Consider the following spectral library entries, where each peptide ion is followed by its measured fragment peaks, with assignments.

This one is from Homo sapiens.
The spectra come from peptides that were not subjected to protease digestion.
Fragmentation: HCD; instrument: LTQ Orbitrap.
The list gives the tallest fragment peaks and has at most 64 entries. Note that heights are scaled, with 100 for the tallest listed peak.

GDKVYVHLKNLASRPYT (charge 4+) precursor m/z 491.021
-----
110.071 16 imm. H,
120.065 15 y1,
120.080 11,
123.116 15,
127.050 8,
129.102 50,
136.075 18 imm. Y,
202.107 44,
216.122 47,
226.118 5,
229.117 10,
235.144 5,
248.947 16,
251.149 5,
261.122 6,
263.141 14,
266.957 100,
283.140 6 b3-H2O,
284.184 8,
291.192 7,
316.795 8,
318.790 5,
334.805 5,
361.793 8,
374.565 6,
379.083 13,
379.803 5,
380.182 5 y3,
380.236 5,
382.207 5 b4-H2O,
384.734 22,
391.742 53,
396.802 8,
400.218 12 b4,
402.981 5,
408.235 7,
413.910 27,
420.991 21,
431.915 10,
437.589 42,
454.505 5,
462.741 6,
463.732 9,
472.796 24,
473.268 9,
480.751 8,
481.746 10,
485.285 9,
527.964 5 b14+++,
563.280 11 b5,
568.811 5 b10-H2O++,
569.311 5 b10-H2O++ 13C,
577.817 9 b10++,
605.345 5,
614.670 5 b16+++,
615.005 8 b16+++ 13C,
623.313 93 y5,
650.361 8 y11++,
662.348 8 b6,
685.388 51,
694.350 42 y6,
699.404 51,
807.432 7 y7,
921.473 6 y8
-----
P(correct): 99%

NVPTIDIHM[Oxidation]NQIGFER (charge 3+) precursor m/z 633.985
-----
110.071 15 imm. H,
120.080 22 imm. F,
127.086 11,
129.102 50,
130.049 7,
136.075 25,
141.102 16,
147.076 12,
155.081 8,
169.097 17,
171.112 13,
175.118 9 y1,
181.096 9,
186.123 100 a2,
199.107 14,
201.123 7,
202.107 9,
214.117 18 b2,
215.138 8,
226.118 7 y3++,
376.262 27,
394.273 34,
412.284 8,
427.217 25 PTID internal,
430.292 12,
433.242 12,
448.268 12,
448.305 12,
466.277 27,
508.249 16 y4,
512.309 7,
518.238 7,
526.325 7,
541.613 10,
543.323 33,
560.035 8,
561.333 49,
562.946 21 y14+++,
574.267 15 y9++,
579.347 18,
585.935 8,
597.361 18,
615.317 20,
615.369 16,
621.334 12 y5,
630.808 12 y10++,
677.362 9 PTIDIH internal,
688.325 9 y11++,
712.870 7,
744.862 11 y12++,
745.364 14 y12++ 13C,
763.390 12 y13-CH4SO++,
795.388 31 y13++,
811.914 35 y14-CH4SO++,
819.350 7,
834.918 7,
835.411 10,
843.386 8,
843.914 68 y14++,
863.433 14 y7,
946.469 14 y8-CH4SO,
1010.470 13 y8,
1083.532 13 y9-CH4SO,
1147.529 17 y9
-----
P(correct): 99%

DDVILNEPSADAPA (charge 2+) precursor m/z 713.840
-----
110.071 6,
115.086 2,
120.080 18,
126.054 5,
129.102 19,
130.065 2,
136.075 13,
138.054 4,
141.102 4,
147.075 2,
151.099 2,
151.105 3,
155.081 3,
159.076 2 SA internal,
159.091 2,
169.096 6 y2-H2O,
169.133 3,
173.091 2,
173.127 2,
183.148 3,
187.107 100 y2,
199.107 3 EP-CO internal,
201.122 2,
212.102 3,
226.154 3,
227.101 4 EP internal,
229.117 3,
231.060 6 b2,
238.118 3 PSA-H2O internal,
240.134 2 y3-H2O,
244.091 5 NE internal,
256.127 3 PSA internal,
258.144 5 y3,
300.191 5,
302.133 5 a3,
330.128 39 b3,
342.128 3,
357.176 3 LNE internal,
371.154 15 PSAD internal,
415.217 3 a4,
424.182 3,
442.191 15 PSADA internal,
443.214 15 b4,
482.186 6,
553.225 2,
556.297 3 b5,
610.283 3 y7-H2O,
628.291 13 y7,
650.308 5,
651.732 2,
668.247 2,
668.316 44,
685.281 2,
696.273 12,
727.325 3,
731.456 9,
798.361 5,
799.378 12 b7,
850.528 4,
878.518 6,
949.597 3,
950.599 3,
978.592 3,
1241.568 2
-----
P(correct): 99%